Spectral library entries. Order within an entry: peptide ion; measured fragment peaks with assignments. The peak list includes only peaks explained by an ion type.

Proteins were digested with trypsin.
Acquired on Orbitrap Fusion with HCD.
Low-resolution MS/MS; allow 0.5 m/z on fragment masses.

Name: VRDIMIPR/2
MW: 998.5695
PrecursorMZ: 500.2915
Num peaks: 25
157.1 15 y1-18
158.1 15 y1-17
175.1 66 y1
239.2 59 b2-17
272.2 46 y2
354.2 24 b3-17
368.3 8 y3-17
371.3 43 b3
385.2 16 y3
450.9 17 y7^2+
491.6 40 precursor-18^2+
516.2 37 y4
517.3 8 y4 M+1
587.3 14 a5
598.3 8 b5-17
615.3 55 b5
616.3 15 b5 M+1
629.3 57 y5
630.4 17 y5 M+1
728.4 88 b6
729.3 30 b6 M+1
744.3 100 y6
745.3 30 y6 M+1
825.4 15 b7
826.5 7 b7 M+1
Estimated probability: 0.90